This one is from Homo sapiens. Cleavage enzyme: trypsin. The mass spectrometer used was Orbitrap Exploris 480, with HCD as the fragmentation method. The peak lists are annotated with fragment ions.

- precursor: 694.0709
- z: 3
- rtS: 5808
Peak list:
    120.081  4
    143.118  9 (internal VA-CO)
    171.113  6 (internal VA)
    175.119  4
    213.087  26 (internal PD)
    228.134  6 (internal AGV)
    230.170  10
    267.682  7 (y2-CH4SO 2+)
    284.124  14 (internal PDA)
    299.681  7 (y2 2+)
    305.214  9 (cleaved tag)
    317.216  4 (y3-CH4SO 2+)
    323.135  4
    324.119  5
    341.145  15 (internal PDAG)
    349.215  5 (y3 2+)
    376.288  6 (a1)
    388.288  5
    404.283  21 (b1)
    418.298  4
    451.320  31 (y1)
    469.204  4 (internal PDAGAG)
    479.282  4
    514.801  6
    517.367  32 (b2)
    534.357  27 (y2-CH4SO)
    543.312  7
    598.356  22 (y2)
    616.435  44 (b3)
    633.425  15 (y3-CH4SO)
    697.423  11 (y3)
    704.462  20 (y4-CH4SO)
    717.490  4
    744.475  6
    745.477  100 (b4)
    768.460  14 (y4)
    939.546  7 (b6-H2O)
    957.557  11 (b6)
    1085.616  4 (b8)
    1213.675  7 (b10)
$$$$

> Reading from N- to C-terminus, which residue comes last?
Residue: lysine (K).

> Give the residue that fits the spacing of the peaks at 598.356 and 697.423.
The step is 99.067; valine (V) has residue mass 99.068 and matches it.

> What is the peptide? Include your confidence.
  (+304.21)-VLVEPDAGAGVAVM(+15.99)K(+304.21) 99%

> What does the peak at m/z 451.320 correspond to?
m/z 451.320 is assigned as y1, that is, the last residue (K), charge 1+.

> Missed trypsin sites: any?
No.